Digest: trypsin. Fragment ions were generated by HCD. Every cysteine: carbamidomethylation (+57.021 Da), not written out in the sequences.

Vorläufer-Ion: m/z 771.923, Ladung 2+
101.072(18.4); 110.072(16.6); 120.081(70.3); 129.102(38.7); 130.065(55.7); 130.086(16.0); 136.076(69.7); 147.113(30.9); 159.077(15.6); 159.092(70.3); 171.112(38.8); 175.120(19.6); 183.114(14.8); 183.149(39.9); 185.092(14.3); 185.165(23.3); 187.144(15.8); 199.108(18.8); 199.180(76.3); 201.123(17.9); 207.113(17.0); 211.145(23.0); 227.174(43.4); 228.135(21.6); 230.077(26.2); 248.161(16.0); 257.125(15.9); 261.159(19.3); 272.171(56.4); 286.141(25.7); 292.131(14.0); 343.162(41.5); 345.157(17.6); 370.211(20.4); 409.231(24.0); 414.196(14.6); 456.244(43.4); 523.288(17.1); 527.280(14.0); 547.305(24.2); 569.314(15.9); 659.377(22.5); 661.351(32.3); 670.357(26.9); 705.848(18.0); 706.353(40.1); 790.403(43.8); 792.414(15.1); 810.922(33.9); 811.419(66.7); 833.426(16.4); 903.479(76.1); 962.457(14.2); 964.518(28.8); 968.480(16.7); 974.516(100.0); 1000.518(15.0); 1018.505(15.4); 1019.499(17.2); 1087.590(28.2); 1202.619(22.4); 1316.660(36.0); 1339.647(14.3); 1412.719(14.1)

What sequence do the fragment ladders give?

Taking the precursor at m/z 771.923 with its charge of 2+, we get a neutral mass of 1541.831 Da.

y ladder as read from the C-terminus, with water plus a proton (19.018) as the base:
y1 147.113: +128.095 = K
y2 248.161: +101.048 = T
y(n) 547.305: +299.144 = maybe L/I + W; order not shown
y(n) 661.351: +114.046 = N
y(n) 790.403: +129.052 = E
y(n) 903.479: +113.076 = L/I
y(n) 974.516: +71.037 = A
y(n) 1087.590: +113.074 = L/I
y(n) 1202.619: +115.029 = D
y(n) 1316.660: +114.041 = N
Beyond the last y ion, up to the whole peptide (MH+): 226.18 = possibly L/I + L/I

b-ion series, N-terminus onward, starting at 1.007 (a proton):
b2 227.174: +226.167 = possibly L/I + L/I
b4 456.244: +229.070 = maybe D + N; order not shown

What the steps support is (226.167 Da)NDLALEN(299.144 Da)TK; they leave the rest open. Read L as L or I.

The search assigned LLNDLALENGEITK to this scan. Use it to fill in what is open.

226.167 Da is LL, whose residues add up to 226.168.
299.144 Da is GEI, whose residues add up to 299.148.
Its calculated mass is 1541.830 Da, and the precursor gives 1541.831.

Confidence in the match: 99%
Interpreted peaks: 129.102: y(1)-H2O | 130.086: y(1)-NH3 | 147.113: y(1) | 199.180: a(2) | 227.174: b(2) | 248.161: y(2) | 343.162: internal-LND | 414.196: internal-NDLA | 456.244: b(4) | 547.305: y(5) | 661.351: y(6) | 790.403: y(7) | 903.479: y(8) | 974.516: y(9) | 1087.590: y(10) | 1202.619: y(11) | 1316.660: y(12) | 1412.719: y(13)-NH3